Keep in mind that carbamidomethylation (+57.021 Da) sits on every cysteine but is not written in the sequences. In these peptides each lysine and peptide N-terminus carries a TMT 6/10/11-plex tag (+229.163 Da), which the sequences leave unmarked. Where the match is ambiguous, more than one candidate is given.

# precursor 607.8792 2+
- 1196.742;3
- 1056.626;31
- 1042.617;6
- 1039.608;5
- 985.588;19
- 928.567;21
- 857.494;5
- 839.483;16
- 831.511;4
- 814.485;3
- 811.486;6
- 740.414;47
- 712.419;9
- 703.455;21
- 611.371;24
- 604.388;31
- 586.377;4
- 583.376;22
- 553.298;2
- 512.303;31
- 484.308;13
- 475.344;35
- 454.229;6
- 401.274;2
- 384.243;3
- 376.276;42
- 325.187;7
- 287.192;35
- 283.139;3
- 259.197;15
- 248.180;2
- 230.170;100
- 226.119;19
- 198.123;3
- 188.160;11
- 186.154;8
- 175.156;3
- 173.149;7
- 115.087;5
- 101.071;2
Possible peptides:
* GPQVEVK - confident
Modified residues: only the fixed ones
Elemental formula: C49[13C]8H97N11[15N]2O15
Theoretical neutral mass: 1213.7436 Da
Precursor error: +0.2 ppm
Intensity explained: 83%
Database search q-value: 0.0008
Source protein: Periplakin (PPL, O60437)
Location: 1223-1229
Organism: Homo sapiens
Measured neutral mass: 1213.744 Da
Fragment assignments: 101.07 [imm(Q)], 198.12 [internal PQ-CO], 226.12 [internal PQ], 230.17 [whole tag], 259.20 [a1], 287.19 [b1], 325.19 [internal PQV], 376.28 [y1], 384.24 [b2], 454.23 [internal PQVE], 475.34 [y2], 484.31 [a3], 512.30 [b3], 553.30 [internal PQVEV], 583.38 [a4], 586.38 [y3-H2O], 604.39 [y3], 611.37 [b4], 703.46 [y4], 712.42 [a5], 740.41 [b5], 811.49 [a6], 814.49 [y5-NH3], 831.51 [y5], 839.48 [b6], 928.57 [y6]

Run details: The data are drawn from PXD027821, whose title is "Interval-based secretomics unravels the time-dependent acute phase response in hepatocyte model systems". Organism of origin: Homo sapiens. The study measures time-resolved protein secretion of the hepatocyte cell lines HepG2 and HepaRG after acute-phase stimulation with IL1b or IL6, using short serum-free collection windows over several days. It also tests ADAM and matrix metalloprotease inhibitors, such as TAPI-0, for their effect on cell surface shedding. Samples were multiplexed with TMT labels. The sample: material: secretome (cell culture supernatant). The peptides come from proteins digested with trypsin. Spectrometer: Q Exactive.